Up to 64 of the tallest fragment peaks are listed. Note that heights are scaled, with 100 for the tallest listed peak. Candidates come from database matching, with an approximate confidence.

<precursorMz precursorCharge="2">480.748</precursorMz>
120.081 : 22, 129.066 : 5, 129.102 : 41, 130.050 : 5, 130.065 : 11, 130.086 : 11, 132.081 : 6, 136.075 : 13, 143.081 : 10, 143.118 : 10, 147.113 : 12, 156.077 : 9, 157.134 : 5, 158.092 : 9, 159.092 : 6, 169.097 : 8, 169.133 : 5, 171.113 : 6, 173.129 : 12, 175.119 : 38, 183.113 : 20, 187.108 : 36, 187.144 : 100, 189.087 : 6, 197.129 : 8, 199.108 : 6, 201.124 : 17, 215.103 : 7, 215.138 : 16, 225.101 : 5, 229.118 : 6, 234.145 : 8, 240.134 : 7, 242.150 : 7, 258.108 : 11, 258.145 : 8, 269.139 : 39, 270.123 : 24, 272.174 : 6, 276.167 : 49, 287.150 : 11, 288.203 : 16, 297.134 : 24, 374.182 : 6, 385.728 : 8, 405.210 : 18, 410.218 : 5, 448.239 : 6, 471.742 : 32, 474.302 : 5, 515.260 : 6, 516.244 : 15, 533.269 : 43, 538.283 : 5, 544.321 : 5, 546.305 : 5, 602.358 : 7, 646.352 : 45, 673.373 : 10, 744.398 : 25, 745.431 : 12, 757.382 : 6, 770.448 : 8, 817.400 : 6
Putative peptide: QWIQETR
Assignment confidence: 99%
Modified residues: none
Intensity explained: 32%
Bonds covered: 5 of 6
Measured neutral mass: 959.481 Da
Residues whose order the peaks leave open: Q1-W2
Identified fragments: {"y1-NH3": 158.092, "imm(W)": 159.092, "y1": 175.119, "y2": 276.167, "a2": 287.150, "b2-H2O": 297.134, "y3": 405.210, "b3-H2O": 410.218, "parent-H2O++": 471.742, "y4-H2O": 515.260, "y4-NH3": 516.244, "y4": 533.269, "b4-H2O": 538.283, "y5": 646.352}

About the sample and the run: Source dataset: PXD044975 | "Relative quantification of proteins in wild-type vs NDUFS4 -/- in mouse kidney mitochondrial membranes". The sample analysed here came from Mus musculus. Conditions of this sample: material: kidney mitochondrial membranes; genotype: Ndufs4 knockout (-/-); health: Leigh syndrome model; time: age 4-5 weeks. The proteins were cleaved with trypsin. Precursors were fragmented using HCD; instrument: Q Exactive HF.